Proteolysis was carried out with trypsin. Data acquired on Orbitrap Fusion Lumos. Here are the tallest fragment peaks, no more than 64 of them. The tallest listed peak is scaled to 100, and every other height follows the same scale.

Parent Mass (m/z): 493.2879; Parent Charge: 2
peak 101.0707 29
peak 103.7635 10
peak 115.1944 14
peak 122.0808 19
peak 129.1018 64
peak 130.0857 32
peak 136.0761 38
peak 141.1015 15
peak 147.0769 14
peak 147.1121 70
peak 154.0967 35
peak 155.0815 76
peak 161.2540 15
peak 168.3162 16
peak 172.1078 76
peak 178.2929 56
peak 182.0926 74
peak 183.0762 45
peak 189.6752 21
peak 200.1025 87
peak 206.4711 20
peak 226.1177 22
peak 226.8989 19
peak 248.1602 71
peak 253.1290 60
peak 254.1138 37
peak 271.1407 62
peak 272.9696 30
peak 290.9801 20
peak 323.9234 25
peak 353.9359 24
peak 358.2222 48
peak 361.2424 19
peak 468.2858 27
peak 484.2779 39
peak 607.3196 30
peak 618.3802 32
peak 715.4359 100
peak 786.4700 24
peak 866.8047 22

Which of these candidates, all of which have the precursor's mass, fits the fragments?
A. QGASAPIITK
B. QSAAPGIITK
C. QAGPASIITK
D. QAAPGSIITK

Answer: D
Match counts for b and y ions: 3 for A, 3 for B, 5 for C and 9 for D.

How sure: very strong, 99%
Peak assignments: a1 (101.0707); y1-18 (129.1018); y1-17 (130.0857); y1 (147.1121); PG internal (155.0815); a2 (172.1078); b2-18 (182.0926); b2-17 (183.0762); b2 (200.1025); APG internal (226.1177); y2 (248.1602); b3-18 (253.1290); b3-17 (254.1138); b3 (271.1407); y7^2+ (358.2222); y3 (361.2424); precursor-18^2+ (484.2779); b7-18 (607.3196); y6 (618.3802); y7 (715.4359); y8 (786.4700)